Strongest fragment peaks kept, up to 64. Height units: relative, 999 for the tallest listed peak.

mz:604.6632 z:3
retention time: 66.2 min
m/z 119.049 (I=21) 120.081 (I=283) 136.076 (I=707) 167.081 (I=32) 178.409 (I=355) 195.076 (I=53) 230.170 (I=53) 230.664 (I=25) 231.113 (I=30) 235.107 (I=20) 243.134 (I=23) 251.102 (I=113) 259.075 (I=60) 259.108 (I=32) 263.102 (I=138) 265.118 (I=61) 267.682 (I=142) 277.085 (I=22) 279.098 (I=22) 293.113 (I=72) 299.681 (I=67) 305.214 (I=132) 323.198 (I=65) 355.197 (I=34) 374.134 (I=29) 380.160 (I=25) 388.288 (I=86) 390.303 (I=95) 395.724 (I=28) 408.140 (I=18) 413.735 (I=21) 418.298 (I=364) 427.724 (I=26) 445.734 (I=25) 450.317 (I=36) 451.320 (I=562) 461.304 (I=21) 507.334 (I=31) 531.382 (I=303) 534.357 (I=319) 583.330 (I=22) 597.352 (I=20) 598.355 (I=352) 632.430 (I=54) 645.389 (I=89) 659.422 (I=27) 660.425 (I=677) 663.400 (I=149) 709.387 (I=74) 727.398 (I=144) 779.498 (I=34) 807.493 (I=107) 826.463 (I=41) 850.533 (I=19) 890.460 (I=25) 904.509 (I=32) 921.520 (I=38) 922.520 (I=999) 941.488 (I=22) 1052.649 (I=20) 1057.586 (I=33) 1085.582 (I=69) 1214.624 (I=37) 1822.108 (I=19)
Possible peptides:
  [+304.2071]-ILEFDYEM[+15.9949]K[+304.2071] (confident, 99%)
Error: +0.3 ppm
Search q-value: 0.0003
Protein match: Sister chromatid cohesion protein DCC1 (DSCC1, Q9BVC3)
Position in protein: 197-205
Precursor neutral mass: 1810.968 Da
Matched peaks: 922.520 b5 | 136.076 imm Y | 660.425 b3 | 451.320 y1 | 418.298 b1 | 598.355 y2 | 534.357 y2-CH4SO | 531.382 b2 | 120.081 imm F | 663.400 y3-CH4SO | 727.398 y3 | 267.682 y2-CH4SO^2 | 263.102 int. FD | 305.214 cleaved tag | 251.102 int. DY-CO | 807.493 b4 | 390.303 a1 | 709.387 y3-H2O | 293.113 int. YE | 1085.582 b6 | 299.681 y2^2 | 265.118 int. YE-CO | 259.075 int. EM[+15.9949]-H2O | 632.430 a3 | 826.463 y4-CH4SO | 1214.624 b7 | 779.498 a4 | 355.197 y3-H2O^2 | 1057.586 a6 | 904.509 b5-H2O | 445.734 y4^2 | 890.460 y4 | 243.134 int. LE | 583.330 p-CH4SO^3 | 277.085 int. EM[+15.9949] | 279.098 int. DY | 941.488 y5-CH4SO | 413.735 y4-CH4SO^2 | 235.107 int. FD-CO | 408.140 int. DYE

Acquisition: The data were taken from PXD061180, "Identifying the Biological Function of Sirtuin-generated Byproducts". The sample was prepared from Homo sapiens. The protease used was trypsin. Peptides were fragmented with HCD and the spectra were recorded on Orbitrap Fusion Lumos.